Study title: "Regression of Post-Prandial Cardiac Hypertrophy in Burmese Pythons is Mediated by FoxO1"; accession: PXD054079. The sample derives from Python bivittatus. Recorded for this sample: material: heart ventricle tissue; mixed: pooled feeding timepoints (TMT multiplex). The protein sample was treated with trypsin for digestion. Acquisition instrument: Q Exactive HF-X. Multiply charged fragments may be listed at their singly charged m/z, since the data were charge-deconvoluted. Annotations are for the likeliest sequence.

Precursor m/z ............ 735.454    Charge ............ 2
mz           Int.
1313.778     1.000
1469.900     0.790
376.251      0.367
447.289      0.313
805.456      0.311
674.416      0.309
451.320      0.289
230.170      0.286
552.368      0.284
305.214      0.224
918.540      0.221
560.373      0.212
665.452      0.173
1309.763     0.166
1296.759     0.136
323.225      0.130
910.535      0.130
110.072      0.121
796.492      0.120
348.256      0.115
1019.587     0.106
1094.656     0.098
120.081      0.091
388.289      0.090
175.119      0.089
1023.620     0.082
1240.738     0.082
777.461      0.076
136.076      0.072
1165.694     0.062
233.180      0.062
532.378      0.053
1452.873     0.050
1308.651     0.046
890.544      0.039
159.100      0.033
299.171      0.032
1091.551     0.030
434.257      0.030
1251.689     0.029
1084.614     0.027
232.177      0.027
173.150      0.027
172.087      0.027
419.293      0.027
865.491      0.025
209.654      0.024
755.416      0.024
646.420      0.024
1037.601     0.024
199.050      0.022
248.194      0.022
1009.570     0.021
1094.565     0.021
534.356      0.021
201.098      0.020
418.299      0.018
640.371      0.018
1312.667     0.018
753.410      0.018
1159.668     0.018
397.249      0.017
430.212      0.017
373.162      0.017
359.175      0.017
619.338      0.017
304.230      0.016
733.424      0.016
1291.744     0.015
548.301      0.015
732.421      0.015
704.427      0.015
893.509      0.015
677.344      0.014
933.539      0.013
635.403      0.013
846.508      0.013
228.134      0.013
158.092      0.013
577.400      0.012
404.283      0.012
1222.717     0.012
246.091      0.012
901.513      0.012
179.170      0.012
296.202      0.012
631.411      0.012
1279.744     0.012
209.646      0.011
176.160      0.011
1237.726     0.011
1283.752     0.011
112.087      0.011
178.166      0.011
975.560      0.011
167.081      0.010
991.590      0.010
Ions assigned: 451.32 = y1 +K(+304.21), 552.37 = y2 +T, 665.45 = y3 +L, 796.49 = y4 +M, 910.54 = y5 +N, 1023.62 = y6 +L, 1094.66 = y7 +A, 376.25 = b1 +(+304.21)-A, 447.29 = b2 +A, 560.37 = b3 +L, 674.42 = b4 +N, 805.46 = b5 +M, 918.54 = b6 +L, 1019.59 = b7 +T, 534.36 = y2-H2O, 893.51 = y5-NH3, 901.51 = b6-NH3, 348.26 = a1, 419.29 = a2, 532.38 = a3, 646.42 = a4, 777.46 = a5, 890.54 = a6, 991.59 = a7, 1469.90 = precursor, 228.13 = LN internal, 246.09 = NM internal, 299.17 = ALN internal, 359.18 = LNM internal, 430.21 = ALNM internal, 305.21 = intact tag
Candidates:
  (+304.21)-AALNMLTK(+304.21) (prob. 0.80)
  (+304.21)-AALNMITK(+304.21) (prob. 0.15)
Neutral mass: 1468.893 Da